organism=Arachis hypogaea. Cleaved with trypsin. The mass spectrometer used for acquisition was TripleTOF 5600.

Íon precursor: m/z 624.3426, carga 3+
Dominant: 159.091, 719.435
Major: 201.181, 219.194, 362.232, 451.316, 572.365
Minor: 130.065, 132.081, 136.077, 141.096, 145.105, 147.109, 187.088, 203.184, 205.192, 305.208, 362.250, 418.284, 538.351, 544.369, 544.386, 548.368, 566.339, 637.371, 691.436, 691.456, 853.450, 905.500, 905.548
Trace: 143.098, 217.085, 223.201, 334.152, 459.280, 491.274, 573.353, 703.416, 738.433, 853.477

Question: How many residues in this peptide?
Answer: Peptide length = 11 residues.

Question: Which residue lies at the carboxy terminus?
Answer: Lysine, written K.

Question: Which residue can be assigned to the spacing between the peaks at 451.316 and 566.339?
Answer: Spacing 115.023 -> aspartate (D), residue mass 115.027.

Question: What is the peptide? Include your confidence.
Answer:
- (itraq8)-GPLFWIDTADK(itraq8), secure

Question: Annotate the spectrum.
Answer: 451.32 -> y1 | 566.34 -> y2 | 637.37 -> y3 | 738.43 -> y4 | 853.45 -> y5 | 362.23 -> b1 | 459.28 -> b2 | 572.37 -> b3 | 719.44 -> b4 | 905.50 -> b5 | 544.37 -> a3 | 691.44 -> a4 | 334.15 -> internal FW | 159.09 -> immonium W | 305.21 -> intact tag

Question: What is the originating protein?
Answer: Acetylornithine deacetylase (Ahy_B05g079769, A0A444ZAW8), residues 188 to 198.

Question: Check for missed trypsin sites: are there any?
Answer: None.

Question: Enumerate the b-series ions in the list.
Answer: b1, b2, b3, b4 and b5.

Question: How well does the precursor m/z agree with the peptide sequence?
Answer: Against the calculated m/z of 624.3556, the error is -20.8 ppm.